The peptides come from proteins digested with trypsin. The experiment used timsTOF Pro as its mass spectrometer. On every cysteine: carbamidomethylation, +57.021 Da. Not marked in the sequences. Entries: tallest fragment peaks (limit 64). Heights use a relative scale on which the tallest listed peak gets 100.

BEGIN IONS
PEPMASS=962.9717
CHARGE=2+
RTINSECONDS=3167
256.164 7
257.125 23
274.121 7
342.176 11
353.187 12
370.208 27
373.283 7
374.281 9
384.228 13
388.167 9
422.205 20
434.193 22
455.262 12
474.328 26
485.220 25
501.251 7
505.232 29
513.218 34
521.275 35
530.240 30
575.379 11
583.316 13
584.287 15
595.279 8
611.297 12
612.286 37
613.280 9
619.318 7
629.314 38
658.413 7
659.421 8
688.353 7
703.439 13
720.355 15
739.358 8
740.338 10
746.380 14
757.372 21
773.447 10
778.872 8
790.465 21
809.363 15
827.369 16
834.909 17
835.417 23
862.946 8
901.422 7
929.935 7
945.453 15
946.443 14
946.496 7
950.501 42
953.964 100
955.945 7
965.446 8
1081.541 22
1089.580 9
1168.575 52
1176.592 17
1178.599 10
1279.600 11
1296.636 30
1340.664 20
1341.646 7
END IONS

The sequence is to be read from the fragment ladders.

Precursor (2+) at m/z 962.9717: neutral mass 1923.929 Da.

y series from the C-terminal end, starting value H2O + H+ (19.018):
y ion 373.283: +354.265 = an unresolved gap
y ion 474.328: +101.045 = T
y ion 575.379: +101.051 = T
y ion 703.439: +128.060 = Q
y ion 790.465: +87.026 = S
y ion 950.501: +160.036 = C(+57.02)
y ion 1081.541: +131.040 = M
y ion 1168.575: +87.034 = S
y ion 1296.636: +128.061 = Q
From the last y ion to the whole peptide (MH+): 628.30 = an unresolved gap

b series | from N-terminus | start H+ (1.007):
b2 257.125: +256.118 = possibly Q + Q
b3 370.208: +113.083 = L/I
b4 530.240: +160.032 = C(+57.02)
b5 629.314: +99.074 = V
b6 757.372: +128.058 = Q

The steps fix [256.118 Da]LCVQSMCSQTT[354.265 Da], where a mass stands for residues that they leave open. Leu and Ile weigh the same, so both are written L.

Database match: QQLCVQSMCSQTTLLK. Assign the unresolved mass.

256.118: QQ, 256.117 by calculation
354.265: LLK, 354.263 by calculation
The peptide's calculated mass is 1923.922 Da.

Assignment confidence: 0.99
Explained peaks:
mz,ion
257.13,b2+
274.12,internal-LC
353.19,b3-NH3+
370.21,b3+
373.28,y3+
388.17,internal-CVQ
474.33,y4+
501.25,internal-QLCV
513.22,b4-NH3+
530.24,b4+
575.38,y5+
611.30,b5-H2O+
612.29,b5-NH3+
629.31,b5+
703.44,y6+
739.36,b6-H2O+
740.34,b6-NH3+
757.37,b6+
773.45,y7-NH3+
790.47,y7+
827.37,b7-NH3+
834.91,y14++
835.42,y14++ isotope
950.50,y8+
953.96,p-H2O++
1081.54,y9+
1168.58,y10+
1279.60,y11-NH3+
1296.64,y11+